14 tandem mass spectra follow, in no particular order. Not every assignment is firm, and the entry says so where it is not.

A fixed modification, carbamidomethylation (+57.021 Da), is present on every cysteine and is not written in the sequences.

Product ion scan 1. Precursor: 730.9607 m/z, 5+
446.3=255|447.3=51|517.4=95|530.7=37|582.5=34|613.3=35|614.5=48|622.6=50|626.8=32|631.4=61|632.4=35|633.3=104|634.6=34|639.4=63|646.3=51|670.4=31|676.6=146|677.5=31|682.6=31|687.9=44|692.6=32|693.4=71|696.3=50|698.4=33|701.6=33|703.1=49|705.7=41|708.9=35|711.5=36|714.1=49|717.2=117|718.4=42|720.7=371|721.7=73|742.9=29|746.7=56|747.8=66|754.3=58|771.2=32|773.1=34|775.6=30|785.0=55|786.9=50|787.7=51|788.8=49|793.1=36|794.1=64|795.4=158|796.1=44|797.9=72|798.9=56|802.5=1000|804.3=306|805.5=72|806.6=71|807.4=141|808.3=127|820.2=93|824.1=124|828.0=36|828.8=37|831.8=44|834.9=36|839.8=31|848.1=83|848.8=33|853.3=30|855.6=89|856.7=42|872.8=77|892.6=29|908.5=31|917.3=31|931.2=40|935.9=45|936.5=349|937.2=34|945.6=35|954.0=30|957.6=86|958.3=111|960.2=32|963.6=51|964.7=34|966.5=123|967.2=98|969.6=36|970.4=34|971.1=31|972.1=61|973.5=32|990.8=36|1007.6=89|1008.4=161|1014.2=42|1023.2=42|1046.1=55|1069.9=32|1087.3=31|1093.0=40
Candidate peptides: not identified
Precursor neutral mass: 3649.767 Da

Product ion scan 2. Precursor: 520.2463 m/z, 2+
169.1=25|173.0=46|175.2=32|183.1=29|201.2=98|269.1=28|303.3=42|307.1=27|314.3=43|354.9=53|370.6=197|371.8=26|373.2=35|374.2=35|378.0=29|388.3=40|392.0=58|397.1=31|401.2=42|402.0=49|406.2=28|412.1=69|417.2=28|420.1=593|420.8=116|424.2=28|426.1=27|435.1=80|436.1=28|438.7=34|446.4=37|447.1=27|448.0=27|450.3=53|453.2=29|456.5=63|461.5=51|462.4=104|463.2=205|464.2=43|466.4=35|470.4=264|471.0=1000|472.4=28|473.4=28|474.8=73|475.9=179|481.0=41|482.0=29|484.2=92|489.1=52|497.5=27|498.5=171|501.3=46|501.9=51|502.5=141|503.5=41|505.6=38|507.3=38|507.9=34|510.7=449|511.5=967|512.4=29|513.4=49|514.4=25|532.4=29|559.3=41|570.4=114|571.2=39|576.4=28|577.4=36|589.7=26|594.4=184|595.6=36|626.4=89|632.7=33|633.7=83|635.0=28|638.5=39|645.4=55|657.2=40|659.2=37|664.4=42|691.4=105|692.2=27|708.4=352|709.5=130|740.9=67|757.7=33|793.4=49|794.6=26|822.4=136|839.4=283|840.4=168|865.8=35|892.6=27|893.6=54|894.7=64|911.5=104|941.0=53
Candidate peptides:
1. [Acetyl]-GTVGS[Phospho]ILDR, 0.35
Precursor neutral mass: 1038.478 Da
Ions assigned:
y1: 175.2
b2-18: 183.1
b2: 201.2
y6^2+: 370.6
y7^2+: 420.1
b5-98: 426.1
precursor-18^2+: 511.5
y7-17: 822.4
y7: 839.4
y7 isotope: 840.4

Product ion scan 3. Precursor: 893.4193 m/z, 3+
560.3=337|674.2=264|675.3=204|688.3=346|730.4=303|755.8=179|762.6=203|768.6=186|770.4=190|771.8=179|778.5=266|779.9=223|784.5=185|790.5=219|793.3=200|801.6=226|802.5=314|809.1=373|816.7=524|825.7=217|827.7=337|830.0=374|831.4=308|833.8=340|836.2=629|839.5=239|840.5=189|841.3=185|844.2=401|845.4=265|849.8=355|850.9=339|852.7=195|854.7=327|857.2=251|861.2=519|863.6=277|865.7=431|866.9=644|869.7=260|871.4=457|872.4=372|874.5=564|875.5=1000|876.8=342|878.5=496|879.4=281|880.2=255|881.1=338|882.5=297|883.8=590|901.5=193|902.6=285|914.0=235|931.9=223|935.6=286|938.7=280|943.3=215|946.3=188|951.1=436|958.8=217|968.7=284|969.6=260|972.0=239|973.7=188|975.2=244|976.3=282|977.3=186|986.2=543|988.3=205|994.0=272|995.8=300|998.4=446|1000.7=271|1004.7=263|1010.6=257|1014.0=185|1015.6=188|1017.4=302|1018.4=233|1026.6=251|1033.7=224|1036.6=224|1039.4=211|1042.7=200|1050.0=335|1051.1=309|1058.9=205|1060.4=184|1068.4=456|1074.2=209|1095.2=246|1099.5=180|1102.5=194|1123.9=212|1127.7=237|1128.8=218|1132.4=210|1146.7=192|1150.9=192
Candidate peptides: not identified
Precursor neutral mass: 2677.236 Da

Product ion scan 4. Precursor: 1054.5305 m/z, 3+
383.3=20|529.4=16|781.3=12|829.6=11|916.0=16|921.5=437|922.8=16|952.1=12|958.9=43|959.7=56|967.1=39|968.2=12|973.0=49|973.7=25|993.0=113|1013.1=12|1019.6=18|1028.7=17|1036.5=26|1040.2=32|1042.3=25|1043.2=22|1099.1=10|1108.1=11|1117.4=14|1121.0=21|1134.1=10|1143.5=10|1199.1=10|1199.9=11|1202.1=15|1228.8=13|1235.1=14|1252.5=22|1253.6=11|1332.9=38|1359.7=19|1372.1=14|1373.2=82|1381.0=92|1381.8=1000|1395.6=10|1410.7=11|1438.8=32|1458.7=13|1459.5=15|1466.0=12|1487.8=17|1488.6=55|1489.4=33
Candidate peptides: no reliable match
Precursor neutral mass: 3160.570 Da

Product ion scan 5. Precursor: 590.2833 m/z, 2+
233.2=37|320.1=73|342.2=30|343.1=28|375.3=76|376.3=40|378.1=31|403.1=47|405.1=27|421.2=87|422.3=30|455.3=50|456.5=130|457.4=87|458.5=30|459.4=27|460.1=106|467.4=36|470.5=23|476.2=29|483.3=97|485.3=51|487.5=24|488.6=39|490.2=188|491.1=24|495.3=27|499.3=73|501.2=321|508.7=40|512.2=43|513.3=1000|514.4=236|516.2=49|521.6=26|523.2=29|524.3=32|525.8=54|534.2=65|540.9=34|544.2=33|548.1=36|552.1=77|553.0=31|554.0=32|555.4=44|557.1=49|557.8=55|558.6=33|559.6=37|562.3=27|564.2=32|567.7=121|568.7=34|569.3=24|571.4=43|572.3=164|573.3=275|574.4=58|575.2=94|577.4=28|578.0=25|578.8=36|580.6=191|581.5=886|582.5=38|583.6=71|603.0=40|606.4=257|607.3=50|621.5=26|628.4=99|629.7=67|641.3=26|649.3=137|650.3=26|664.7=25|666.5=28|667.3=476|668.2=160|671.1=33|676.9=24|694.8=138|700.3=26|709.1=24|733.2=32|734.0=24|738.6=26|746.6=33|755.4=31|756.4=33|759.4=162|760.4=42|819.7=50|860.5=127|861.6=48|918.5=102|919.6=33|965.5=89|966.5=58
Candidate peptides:
1. [Ammonia-loss]-QAHTMDPQLR, 0.99
Chemical formula: C49H78N16O16S; Calculated monoisotopic mass: 1178.5502 Da; Protein: Fatty acid synthase (Fasn, P19096); Precursor neutral mass: 1178.552 Da
Ions assigned:
b3: 320.1
b4-18: 403.1
b4: 421.2
b4 isotope: 422.3
y8-18^2+: 490.2
y4-18: 495.3
y4: 513.3
y4 isotope: 514.4
b5-18: 534.2
precursor-18^2+: 581.5
y5: 628.4
b6-18: 649.3
b6: 667.3
b6 isotope: 668.2
y6: 759.4
y6 isotope: 760.4
y7: 860.5
y7 isotope: 861.6

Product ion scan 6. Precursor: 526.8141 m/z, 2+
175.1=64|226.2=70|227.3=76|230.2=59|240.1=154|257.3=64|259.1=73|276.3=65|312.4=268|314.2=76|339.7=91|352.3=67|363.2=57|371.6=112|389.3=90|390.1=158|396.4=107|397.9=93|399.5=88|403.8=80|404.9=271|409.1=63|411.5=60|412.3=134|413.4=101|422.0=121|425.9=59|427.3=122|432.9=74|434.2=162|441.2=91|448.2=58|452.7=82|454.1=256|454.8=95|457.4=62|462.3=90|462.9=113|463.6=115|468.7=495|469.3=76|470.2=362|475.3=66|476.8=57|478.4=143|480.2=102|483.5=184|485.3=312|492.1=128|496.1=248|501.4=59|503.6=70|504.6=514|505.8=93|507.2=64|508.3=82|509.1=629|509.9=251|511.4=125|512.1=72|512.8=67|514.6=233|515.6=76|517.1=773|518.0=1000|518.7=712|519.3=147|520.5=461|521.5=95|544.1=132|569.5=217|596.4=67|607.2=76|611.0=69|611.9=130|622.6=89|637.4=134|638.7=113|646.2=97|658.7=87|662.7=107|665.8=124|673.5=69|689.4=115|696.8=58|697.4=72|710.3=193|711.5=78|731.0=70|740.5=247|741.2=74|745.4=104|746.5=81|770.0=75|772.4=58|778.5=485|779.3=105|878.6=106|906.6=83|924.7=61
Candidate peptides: not identified
Precursor neutral mass: 1051.614 Da

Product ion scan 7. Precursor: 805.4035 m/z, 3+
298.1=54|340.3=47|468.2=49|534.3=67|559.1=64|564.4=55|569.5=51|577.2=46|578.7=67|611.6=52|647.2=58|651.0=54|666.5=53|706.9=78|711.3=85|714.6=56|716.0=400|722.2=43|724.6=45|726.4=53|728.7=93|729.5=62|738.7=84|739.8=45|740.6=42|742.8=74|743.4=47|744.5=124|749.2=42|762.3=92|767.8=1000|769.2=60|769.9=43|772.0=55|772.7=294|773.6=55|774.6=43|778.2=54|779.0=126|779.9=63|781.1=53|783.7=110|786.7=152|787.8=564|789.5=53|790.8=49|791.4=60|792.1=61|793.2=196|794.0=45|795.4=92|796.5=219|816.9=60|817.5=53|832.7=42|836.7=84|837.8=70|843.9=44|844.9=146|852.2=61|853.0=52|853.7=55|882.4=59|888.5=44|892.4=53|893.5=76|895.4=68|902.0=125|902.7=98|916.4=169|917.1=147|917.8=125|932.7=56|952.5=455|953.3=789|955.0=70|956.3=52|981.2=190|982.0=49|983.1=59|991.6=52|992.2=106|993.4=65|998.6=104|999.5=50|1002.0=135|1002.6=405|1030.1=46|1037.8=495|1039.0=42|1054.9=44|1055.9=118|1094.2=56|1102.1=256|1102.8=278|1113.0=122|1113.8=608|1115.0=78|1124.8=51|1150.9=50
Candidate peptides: no peptide assigned
Precursor neutral mass: 2413.189 Da

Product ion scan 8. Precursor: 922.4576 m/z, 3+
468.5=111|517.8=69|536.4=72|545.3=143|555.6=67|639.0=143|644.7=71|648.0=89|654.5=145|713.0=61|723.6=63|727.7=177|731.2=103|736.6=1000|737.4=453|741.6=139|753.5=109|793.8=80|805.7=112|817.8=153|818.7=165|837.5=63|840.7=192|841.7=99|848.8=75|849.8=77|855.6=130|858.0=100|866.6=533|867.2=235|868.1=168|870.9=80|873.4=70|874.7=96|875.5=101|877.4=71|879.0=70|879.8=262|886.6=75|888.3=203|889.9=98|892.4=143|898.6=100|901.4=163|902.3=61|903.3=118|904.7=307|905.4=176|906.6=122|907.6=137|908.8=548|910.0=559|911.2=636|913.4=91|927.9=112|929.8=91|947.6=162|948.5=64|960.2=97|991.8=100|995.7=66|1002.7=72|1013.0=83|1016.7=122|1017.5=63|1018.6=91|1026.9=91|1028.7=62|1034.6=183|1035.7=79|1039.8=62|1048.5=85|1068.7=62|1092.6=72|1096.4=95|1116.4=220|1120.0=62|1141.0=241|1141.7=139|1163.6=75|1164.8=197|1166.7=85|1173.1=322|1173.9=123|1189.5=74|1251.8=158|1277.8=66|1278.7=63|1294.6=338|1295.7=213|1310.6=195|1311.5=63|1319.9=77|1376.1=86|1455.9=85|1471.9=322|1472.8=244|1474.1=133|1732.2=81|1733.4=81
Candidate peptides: no reliable match
Precursor neutral mass: 2764.351 Da

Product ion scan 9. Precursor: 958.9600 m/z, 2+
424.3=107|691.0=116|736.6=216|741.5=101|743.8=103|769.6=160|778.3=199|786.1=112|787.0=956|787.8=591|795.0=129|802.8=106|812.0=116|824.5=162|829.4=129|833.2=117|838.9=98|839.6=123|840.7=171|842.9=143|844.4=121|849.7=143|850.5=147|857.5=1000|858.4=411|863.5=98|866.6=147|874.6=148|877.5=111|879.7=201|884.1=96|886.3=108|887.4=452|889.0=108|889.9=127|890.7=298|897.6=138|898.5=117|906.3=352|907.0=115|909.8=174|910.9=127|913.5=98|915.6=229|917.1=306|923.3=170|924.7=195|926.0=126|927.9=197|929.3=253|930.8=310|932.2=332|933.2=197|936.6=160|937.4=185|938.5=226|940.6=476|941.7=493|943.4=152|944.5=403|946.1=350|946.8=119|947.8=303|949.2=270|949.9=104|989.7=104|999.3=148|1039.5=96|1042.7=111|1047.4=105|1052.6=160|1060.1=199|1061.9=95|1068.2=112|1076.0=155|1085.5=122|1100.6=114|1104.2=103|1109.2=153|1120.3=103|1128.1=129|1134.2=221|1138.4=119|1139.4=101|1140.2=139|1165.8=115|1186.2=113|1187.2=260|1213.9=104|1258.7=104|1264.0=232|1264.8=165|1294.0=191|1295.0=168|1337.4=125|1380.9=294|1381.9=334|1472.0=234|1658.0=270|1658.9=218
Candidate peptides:
1. MYELSCYLPQEKDLK, 0.98
Chemical formula: C85H133N19O27S2; Calculated monoisotopic mass: 1915.9060 Da; Protein: Myoferlin (Myof, Q69ZN7); Precursor neutral mass: 1915.905 Da
Ions assigned:
b3: 424.3
y7: 857.5
y7 isotope: 858.4
b7: 947.8
b8-18: 1042.7
y10: 1294.0
y10 isotope: 1295.0
y11: 1380.9
b13: 1658.0
b13 isotope: 1658.9

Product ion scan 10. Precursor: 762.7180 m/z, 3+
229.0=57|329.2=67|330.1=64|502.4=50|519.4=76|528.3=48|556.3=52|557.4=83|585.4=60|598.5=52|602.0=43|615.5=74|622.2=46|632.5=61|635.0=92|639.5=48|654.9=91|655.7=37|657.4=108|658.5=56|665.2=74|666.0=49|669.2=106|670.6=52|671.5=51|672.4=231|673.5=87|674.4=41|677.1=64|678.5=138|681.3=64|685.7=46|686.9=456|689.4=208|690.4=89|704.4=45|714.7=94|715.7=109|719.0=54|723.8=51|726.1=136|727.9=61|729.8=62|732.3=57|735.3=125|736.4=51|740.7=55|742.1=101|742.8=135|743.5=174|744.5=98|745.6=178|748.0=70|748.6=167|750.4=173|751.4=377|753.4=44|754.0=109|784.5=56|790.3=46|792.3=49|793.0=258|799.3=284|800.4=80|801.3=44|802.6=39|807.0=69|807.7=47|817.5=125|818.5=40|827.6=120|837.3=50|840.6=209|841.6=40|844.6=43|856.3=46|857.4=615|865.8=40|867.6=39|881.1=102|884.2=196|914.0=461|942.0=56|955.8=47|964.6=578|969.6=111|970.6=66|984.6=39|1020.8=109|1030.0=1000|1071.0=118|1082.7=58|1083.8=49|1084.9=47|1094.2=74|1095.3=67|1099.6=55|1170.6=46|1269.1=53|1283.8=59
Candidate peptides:
1. [Acetyl]-NSLT[Phospho]HIPGIGAVFQIY[Phospho]IIK, 0.25
2. [Acetyl]-NS[Phospho]LTHIPGIGAVFQIY[Phospho]IIK, 0.25
Precursor neutral mass: 2285.132 Da
Ions assigned (best match):
b9^2+: 528.3
b13^2+: 715.7
y13^2+: 750.4
b8-98: 844.6
y6: 857.4
b18^2+: 1071.0

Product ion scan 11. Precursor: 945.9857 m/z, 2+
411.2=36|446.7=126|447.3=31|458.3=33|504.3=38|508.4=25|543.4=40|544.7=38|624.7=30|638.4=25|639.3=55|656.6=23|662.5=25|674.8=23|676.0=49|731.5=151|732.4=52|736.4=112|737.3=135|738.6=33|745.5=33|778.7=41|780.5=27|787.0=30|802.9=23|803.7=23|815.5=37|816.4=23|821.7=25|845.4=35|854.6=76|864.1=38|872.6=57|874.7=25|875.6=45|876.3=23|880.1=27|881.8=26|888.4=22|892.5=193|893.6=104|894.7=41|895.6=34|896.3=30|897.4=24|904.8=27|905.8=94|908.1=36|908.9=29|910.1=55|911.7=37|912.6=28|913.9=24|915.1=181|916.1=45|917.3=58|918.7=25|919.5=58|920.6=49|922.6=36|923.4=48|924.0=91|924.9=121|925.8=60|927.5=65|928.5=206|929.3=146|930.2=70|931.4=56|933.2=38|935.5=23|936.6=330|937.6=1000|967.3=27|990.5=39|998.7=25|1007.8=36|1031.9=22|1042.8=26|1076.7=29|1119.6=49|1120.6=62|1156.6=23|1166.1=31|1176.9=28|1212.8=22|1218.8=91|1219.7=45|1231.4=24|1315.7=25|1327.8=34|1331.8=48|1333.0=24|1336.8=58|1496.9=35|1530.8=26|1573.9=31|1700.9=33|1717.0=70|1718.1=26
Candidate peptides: no confident match
Precursor neutral mass: 1889.957 Da

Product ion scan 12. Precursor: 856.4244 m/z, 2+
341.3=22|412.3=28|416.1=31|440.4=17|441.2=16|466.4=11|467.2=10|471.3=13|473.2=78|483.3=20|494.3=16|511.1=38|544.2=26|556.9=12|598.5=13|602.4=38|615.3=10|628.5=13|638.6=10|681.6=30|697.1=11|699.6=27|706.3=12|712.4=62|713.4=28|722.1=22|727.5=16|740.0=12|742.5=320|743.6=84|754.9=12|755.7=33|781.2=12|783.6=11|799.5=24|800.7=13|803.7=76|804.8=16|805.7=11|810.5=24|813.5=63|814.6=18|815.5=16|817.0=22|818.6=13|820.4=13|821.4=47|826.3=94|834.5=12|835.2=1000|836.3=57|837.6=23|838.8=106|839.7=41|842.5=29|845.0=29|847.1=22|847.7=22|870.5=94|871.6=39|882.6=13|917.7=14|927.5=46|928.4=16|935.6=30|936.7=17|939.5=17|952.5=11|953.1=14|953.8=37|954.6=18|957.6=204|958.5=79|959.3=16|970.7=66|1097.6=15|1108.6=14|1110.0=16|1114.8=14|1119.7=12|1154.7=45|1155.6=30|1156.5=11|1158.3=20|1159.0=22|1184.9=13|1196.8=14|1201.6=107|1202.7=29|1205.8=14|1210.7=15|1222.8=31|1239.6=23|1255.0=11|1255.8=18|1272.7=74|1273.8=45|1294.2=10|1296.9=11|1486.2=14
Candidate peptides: no confident match
Precursor neutral mass: 1710.834 Da

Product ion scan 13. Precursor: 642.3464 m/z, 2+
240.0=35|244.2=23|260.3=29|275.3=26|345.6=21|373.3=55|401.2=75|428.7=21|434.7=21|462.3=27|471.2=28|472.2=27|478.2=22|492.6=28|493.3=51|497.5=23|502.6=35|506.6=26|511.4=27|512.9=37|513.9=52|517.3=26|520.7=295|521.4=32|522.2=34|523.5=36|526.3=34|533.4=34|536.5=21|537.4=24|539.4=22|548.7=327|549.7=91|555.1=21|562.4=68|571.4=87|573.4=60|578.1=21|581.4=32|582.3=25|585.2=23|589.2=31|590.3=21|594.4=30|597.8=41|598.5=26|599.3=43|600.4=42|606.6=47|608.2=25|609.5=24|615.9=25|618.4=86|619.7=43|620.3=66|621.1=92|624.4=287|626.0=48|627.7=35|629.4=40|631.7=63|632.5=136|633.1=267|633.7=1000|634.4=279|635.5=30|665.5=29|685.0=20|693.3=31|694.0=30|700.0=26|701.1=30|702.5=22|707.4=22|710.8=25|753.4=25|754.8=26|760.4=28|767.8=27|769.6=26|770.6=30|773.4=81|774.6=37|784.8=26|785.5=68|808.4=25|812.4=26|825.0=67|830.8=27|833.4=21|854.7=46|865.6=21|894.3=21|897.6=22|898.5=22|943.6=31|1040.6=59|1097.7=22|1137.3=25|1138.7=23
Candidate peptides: not identified
Precursor neutral mass: 1282.678 Da

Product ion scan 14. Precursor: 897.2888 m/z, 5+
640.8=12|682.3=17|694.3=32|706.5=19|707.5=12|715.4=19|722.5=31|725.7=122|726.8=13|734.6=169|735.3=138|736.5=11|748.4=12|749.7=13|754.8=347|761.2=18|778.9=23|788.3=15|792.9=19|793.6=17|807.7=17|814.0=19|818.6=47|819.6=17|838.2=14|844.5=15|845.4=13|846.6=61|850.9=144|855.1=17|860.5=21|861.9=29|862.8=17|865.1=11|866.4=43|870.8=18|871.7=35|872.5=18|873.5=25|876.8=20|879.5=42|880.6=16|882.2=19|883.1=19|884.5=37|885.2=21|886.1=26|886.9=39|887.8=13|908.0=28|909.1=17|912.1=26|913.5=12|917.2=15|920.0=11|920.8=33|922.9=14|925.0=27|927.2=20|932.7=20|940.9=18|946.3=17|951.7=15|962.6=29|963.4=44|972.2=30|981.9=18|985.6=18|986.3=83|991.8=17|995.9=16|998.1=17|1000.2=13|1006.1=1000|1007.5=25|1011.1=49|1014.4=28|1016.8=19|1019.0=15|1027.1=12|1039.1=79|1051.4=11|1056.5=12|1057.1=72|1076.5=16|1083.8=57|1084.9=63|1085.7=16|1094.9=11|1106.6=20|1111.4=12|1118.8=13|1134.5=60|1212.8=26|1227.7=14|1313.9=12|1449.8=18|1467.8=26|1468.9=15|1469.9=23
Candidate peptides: unidentified
Precursor neutral mass: 4481.408 Da

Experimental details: Sample source (organism): Mus musculus. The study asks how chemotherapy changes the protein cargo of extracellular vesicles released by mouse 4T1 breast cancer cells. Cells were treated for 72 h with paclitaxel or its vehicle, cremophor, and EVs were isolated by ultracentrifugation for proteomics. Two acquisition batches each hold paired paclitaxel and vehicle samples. Instrument: LTQ Orbitrap Elite. Fragments were measured at unit resolution, so match them within 0.5 m/z.